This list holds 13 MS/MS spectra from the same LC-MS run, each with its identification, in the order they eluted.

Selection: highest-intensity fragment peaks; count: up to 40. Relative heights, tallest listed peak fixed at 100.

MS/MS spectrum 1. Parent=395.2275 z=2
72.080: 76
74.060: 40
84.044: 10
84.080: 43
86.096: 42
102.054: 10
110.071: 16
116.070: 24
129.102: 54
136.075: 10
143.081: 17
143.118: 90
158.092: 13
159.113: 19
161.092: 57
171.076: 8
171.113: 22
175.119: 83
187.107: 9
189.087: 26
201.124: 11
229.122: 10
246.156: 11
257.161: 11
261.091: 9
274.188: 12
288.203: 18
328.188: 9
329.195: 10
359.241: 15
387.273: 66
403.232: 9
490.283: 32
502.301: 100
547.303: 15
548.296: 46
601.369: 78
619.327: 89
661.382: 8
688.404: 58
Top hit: TSVDLVR
Chance of being right: 99%
Monoisotopic mass: 788.4392 Da
Matched intensity: 55%
From protein: Uncharacterized protein (TGME49_312420, S8EY22)
Organism: Toxoplasma gondii
Assignments:
ion	m/z
y1	175.119
y2	274.188
y3	387.273
y4	502.301
y5	601.369
y6	688.404
b2	189.087
y1-NH3	158.092
y2-NH3	257.161
b2-H2O	171.076
a1	74.060
a2	161.092
int. SV-CO	159.113
int. SV	187.107
int. VDL	328.188
imm(V)	72.080
imm(L/I)	86.096

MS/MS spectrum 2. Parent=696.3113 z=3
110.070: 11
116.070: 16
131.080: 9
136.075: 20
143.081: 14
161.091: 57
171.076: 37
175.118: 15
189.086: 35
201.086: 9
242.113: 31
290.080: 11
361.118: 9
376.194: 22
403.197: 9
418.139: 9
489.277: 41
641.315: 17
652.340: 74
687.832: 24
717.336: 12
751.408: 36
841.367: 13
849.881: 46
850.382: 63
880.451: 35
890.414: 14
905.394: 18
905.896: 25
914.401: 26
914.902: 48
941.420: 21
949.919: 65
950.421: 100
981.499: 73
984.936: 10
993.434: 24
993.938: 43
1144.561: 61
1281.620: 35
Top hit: TSAEC[Carbamidomethyl]EQHYTEVYLNSR
Chance of being right: 99%
Monoisotopic mass: 2085.9062 Da
Matched intensity: 90%
From protein: ADA2-A transcriptional co-activator SAGA component (TGME49_217050, A0A125YNL9)
Organism: Toxoplasma gondii
Assignments:
ion	m/z
y1	175.118
y3	376.194
y4	489.277
y5	652.340
y6	751.408
y7	880.451
y8	981.499
y9	1144.561
y10	1281.620
y10^2	641.315
y13^2	849.881
y14^2	914.401
y15^2	949.919
y16^2	993.434
b2	189.086
y13-NH3^2	841.367
y14-H2O^2	905.394
y14-NH3^2	905.896
b2-H2O	171.076
b3-H2O	242.113
a2	161.091
int. AE	201.086
int. EC[Carbamidomethyl]	290.080
int. AEC[Carbamidomethyl]	361.118
int. C[Carbamidomethyl]EQ	418.139
imm(H)	110.070
imm(Y)	136.075
y13^2 13C	850.382
y14^2 13C	914.902
y15^2 13C	950.421
y16^2 13C	993.938

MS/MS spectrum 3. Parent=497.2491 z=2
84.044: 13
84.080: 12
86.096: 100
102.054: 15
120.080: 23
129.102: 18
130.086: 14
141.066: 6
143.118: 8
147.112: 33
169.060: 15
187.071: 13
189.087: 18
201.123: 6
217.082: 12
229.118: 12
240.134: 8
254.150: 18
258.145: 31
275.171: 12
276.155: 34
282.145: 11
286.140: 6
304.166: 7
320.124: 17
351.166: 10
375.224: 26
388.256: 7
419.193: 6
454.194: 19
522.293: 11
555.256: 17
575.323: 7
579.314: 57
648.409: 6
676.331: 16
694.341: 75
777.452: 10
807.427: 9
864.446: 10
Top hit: EGLDGFVEK
Chance of being right: 99%
Monoisotopic mass: 992.4815 Da
Matched intensity: 81%
From protein: Ankyrin repeat-containing protein (TGME49_216680, S8EQB0)
Organism: Toxoplasma gondii
Assignments:
ion	m/z
y1	147.112
y2	276.155
y3	375.224
y4	522.293
y5	579.314
y6	694.341
y7	807.427
y8	864.446
b2	187.071
y1-H2O	129.102
y1-NH3	130.086
y2-H2O	258.145
y6-H2O	676.331
b2-H2O	169.060
b3-H2O	282.145
b5-H2O	454.194
a1	102.054
int. LD-CO	201.123
int. LD	229.118
int. GLD	286.140
int. GFV	304.166
int. DGF	320.124
int. DGFV	419.193
imm(E-H2O)	84.044
imm(K-NH3)	84.080
imm(L/I)	86.096
imm(F)	120.080

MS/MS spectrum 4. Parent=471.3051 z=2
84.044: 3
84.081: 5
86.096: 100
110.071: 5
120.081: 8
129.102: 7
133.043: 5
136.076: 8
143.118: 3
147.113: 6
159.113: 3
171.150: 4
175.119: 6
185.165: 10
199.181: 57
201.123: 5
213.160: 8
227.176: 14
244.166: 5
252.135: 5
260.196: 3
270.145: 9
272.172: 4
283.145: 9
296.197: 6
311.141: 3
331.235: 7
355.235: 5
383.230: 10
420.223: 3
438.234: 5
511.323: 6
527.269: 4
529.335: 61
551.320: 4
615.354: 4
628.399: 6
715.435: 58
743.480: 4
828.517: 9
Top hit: LLSVPTALK
Chance of being right: 99%
Monoisotopic mass: 940.5957 Da
Matched intensity: 77%
From protein: Methyltransferase MTA70, putative (TGME49_217350, A0A125YLJ5)
Organism: Toxoplasma gondii
Assignments:
ion	m/z
y1	147.113
y2	260.196
y3	331.235
y5	529.335
y6	628.399
y7	715.435
y8	828.517
b2	227.176
y1-H2O	129.102
y5-H2O	511.323
b3-H2O	296.197
a2	199.181
int. LS	201.123
int. PTA-H2O	252.135
int. PTA	270.145
int. PTAL	383.230
imm(K-NH3)	84.081
imm(L/I)	86.096

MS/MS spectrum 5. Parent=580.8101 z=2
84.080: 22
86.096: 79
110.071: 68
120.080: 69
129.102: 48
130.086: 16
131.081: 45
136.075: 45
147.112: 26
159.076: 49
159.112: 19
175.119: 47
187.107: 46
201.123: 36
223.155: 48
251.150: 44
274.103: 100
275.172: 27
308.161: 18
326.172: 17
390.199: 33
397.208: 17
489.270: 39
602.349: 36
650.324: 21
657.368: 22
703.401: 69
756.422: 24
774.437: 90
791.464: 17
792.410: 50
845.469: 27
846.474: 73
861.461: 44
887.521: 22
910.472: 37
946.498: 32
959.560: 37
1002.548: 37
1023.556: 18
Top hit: SADLATLVDAGK
Chance of being right: 99%
Monoisotopic mass: 1159.6085 Da
Matched intensity: 50%
From protein: Fcf2 pre-rRNA processing protein (TGME49_211470, A0A125YR87)
Organism: Toxoplasma gondii
Assignments:
ion	m/z
y1	147.112
y3	275.172
y4	390.199
y5	489.270
y6	602.349
y7	703.401
y8	774.437
y9	887.521
y10	1002.548
b2	159.076
b3	274.103
y1-H2O	129.102
y1-NH3	130.086
y2-NH3	187.107
y8-H2O	756.422
a2	131.081
imm(K-NH3)	84.080
imm(L/I)	86.096

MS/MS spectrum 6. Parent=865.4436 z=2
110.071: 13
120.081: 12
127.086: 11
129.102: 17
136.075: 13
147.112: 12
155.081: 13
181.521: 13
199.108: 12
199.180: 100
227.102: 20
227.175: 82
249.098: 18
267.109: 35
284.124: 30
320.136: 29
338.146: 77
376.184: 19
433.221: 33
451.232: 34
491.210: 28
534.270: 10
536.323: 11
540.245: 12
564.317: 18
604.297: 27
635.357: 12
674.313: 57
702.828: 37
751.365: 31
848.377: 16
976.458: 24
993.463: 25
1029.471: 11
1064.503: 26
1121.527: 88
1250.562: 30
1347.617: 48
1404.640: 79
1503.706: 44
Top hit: IIVGPEGAQNFLDNDK
Chance of being right: 99%
Monoisotopic mass: 1728.8683 Da
Matched intensity: 70%
From protein: V-type proton ATPase subunit a (TGME49_232830, A0A125YQ93)
Organism: Toxoplasma gondii
Assignments:
ion	m/z
y1	147.112
y3	376.184
y4	491.210
y5	604.297
y6	751.365
y8	993.463
y9	1064.503
y10	1121.527
y11	1250.562
y12	1347.617
y12^2	674.313
y13	1404.640
y13^2	702.828
y14	1503.706
b2	227.175
y1-H2O	129.102
y7-NH3	848.377
a2	199.180
int. GP-CO	127.086
int. GP	155.081
int. PE-CO	199.108
int. PE	227.102
int. GPE	284.124
imm(F)	120.081

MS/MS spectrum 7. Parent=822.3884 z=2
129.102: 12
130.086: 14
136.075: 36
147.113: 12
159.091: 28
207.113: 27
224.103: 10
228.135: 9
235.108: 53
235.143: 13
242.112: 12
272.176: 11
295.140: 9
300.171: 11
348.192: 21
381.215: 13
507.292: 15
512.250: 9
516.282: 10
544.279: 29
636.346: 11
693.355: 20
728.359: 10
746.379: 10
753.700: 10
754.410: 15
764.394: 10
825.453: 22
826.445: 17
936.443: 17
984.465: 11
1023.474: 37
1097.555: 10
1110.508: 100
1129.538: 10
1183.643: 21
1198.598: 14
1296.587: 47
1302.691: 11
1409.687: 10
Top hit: AYLWSSDGAGEFNVK
Chance of being right: 99%
Monoisotopic mass: 1642.7627 Da
Matched intensity: 63%
From protein: Heat shock protein 75, putative (TGME49_292920, A0A125YFW3)
Organism: Toxoplasma gondii
Assignments:
ion	m/z
y1	147.113
y4	507.292
y6	693.355
y7	764.394
y9	936.443
y10	1023.474
y11	1110.508
y12	1296.587
b2	235.108
b3	348.192
y1-H2O	129.102
y1-NH3	130.086
y7-H2O	746.379
a2	207.113
int. LW-CO	272.176
int. LW	300.171
imm(Y)	136.075
imm(W)	159.091

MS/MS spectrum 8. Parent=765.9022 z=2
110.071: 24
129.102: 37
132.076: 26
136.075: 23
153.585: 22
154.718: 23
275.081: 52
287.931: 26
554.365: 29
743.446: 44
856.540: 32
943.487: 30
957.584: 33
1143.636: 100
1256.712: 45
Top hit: NC[Carbamidomethyl]LGETLLNGLQAK
Chance of being right: 90%
Monoisotopic mass: 1529.7872 Da
Matched intensity: 63%
From protein: Uncharacterized protein (TGME49_233890, S8GJS5)
Organism: Toxoplasma gondii
Assignments:
ion	m/z
y7	743.446
y8	856.540
y9	957.584
y11	1143.636
y12	1256.712
b2	275.081
y1-H2O	129.102

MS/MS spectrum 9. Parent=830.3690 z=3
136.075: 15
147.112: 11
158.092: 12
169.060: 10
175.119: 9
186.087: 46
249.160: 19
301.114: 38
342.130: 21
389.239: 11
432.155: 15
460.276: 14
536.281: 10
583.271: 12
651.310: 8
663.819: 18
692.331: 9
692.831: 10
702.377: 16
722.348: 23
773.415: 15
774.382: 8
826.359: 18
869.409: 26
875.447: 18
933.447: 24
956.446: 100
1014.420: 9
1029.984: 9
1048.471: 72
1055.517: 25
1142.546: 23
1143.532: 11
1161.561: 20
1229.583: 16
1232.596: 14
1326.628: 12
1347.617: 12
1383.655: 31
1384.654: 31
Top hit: NADMPEDLQQDAIDC[Carbamidomethyl]ANQALEK
Chance of being right: 99%
Monoisotopic mass: 2488.0846 Da
Matched intensity: 45%
From protein: Dynein light chain (TGME49_223000, A0A125YL67)
Organism: Toxoplasma gondii
Assignments:
ion	m/z
y1	147.112
y3	389.239
y4	460.276
y6	702.377
y7	773.415
y8	933.447
y9	1048.471
y10	1161.561
y11	1232.596
y12	1347.617
b2	186.087
b3	301.114
b4	432.155
b9	1014.420
b2-NH3	169.060
a2	158.092
int. PED	342.130
int. PEDLQ	583.271

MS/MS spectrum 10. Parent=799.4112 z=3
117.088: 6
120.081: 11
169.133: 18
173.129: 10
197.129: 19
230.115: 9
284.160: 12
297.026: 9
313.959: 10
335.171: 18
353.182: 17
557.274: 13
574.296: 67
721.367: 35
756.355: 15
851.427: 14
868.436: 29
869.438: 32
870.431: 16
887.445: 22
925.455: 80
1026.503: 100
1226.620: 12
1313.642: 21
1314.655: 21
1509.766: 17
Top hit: QTAPTTSSIPVSSLTGFFPGASSR
Chance of being right: 90%
Monoisotopic mass: 2395.2020 Da
Matched intensity: 87%
From protein: GYF domain-containing protein (TGME49_298610, A0A125YK80)
Organism: Toxoplasma gondii
Assignments:
ion	m/z
y6	574.296
y7	721.367
y8	868.436
y9	925.455
y10	1026.503
y12	1226.620
y13	1313.642
y15	1509.766
b2	230.115
b9	887.445
y6-NH3	557.274
b8-H2O	756.355
b9-H2O	869.438
b9-NH3	870.431
int. PV-CO	169.133
int. PV	197.129
int. PVS	284.160
imm(F)	120.081
y13 13C	1314.655

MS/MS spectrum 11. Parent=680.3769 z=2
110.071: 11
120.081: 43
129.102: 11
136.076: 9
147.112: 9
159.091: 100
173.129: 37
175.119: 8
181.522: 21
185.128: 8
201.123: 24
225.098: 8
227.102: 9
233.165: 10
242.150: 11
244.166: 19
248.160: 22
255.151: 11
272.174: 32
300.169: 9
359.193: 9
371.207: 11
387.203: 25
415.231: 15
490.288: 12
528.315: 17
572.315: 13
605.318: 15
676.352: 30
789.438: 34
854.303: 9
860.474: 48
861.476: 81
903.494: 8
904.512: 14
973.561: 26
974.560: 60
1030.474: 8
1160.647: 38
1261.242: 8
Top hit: SLWLALADLETK
Chance of being right: 99%
Monoisotopic mass: 1358.7446 Da
Matched intensity: 52%
From protein: U5 snRNP-associated subunit, putative (TGME49_205220, S8F2L2)
Organism: Toxoplasma gondii
Assignments:
ion	m/z
y1	147.112
y2	248.160
y4	490.288
y5	605.318
y6	676.352
y7	789.438
y8	860.474
y9	973.561
b2	201.123
b3	387.203
y1-H2O	129.102
y3-H2O	359.193
a2	173.129
int. LA	185.128
int. LW-CO	272.174
int. LW	300.169
int. WLA	371.207
imm(W)	159.091

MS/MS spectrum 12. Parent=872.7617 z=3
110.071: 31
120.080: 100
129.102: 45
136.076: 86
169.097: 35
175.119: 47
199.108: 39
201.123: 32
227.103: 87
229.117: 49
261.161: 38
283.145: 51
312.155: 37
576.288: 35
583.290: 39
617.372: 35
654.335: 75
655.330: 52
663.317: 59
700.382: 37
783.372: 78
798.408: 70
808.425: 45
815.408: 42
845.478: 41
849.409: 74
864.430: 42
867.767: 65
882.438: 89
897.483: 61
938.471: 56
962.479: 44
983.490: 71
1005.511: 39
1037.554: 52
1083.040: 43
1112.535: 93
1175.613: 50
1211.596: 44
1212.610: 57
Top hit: LKEFVEALEDAC[Carbamidomethyl]VETVEAGFMTK
Chance of being right: 90%
Monoisotopic mass: 2615.2499 Da
Matched intensity: 38%
From protein: isocitrate dehydrogenase (NADP(+)) (TGME49_266760, A0A125YV86)
Organism: Toxoplasma gondii
Assignments:
ion	m/z
y5	583.290
y6	654.335
y7	783.372
y8	882.438
y9	983.490
y10	1112.535
y11	1211.596
b5	617.372
y1-H2O	129.102
y5-H2O^2	283.145
y8-H2O	864.430
imm(F)	120.080
y11 13C	1212.610

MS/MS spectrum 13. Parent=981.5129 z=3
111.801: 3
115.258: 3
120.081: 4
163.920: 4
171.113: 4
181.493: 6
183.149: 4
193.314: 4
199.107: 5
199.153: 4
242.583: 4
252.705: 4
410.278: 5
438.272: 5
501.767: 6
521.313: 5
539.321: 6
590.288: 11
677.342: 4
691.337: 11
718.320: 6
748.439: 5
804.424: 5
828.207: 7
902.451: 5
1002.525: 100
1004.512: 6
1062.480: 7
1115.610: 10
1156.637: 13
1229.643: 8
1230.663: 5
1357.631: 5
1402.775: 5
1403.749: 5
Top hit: GLGPLTGGILGSSLSGSMQNLPTLTGEQTR
Chance of being right: 90%
Monoisotopic mass: 2941.5179 Da
Matched intensity: 64%
From protein: Transmembrane protein (TGME49_311230, A0A125YPQ0)
Organism: Toxoplasma gondii
Assignments:
ion	m/z
y5	590.288
y6	691.337
y7	804.424
y9	1002.525
y9^2	501.767
y10	1115.610
y11	1229.643
b2	171.113
b5	438.272
b6	539.321
b6-H2O	521.313
b9-H2O	748.439
a5	410.278
int. PT	199.107

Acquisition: Sample origin: Toxoplasma gondii ME49. Experimental condition: strain: ME49; extract: in-gel tryptic digest. Digestion: trypsin. The measurements were made on Orbitrap Eclipse.